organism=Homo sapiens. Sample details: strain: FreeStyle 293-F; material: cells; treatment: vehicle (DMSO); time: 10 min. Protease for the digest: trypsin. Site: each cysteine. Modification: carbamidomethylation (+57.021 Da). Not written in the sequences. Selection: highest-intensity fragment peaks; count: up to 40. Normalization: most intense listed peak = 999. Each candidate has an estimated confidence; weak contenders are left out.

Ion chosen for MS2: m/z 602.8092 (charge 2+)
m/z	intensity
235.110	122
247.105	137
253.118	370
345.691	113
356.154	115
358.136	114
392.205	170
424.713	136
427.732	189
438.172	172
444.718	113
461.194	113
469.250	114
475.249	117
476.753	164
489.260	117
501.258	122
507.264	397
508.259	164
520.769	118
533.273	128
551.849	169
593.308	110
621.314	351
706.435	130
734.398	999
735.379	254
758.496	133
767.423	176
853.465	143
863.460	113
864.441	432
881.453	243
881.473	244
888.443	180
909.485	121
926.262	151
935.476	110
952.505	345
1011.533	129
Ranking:
- NAIHANLFASF (99%)
Formula: C56H81N15O15
Precursor error: +0.2 ppm
Share of listed intensity explained: 55%
Source protein: Glucagon receptor (GCGR, P47871)
Location: 174-184
Taxon: Homo sapiens
Neutral mass: 1203.604 Da
Specificity: one end was not made by the enzyme
Fragment ions: {"y2-H2O": 235.11, "y2": 253.12, "y8-H2O²⁺": 444.72, "b9²⁺": 476.75, "b5-H2O": 489.26, "y9-H2O²⁺": 501.26, "b5": 507.26, "b6": 621.31, "b7": 734.40, "a8": 853.47, "b8-H2O": 863.46, "b8-NH3": 864.44, "b8": 881.45, "y8-H2O": 888.44, "b9-NH3": 935.48, "b9": 952.51}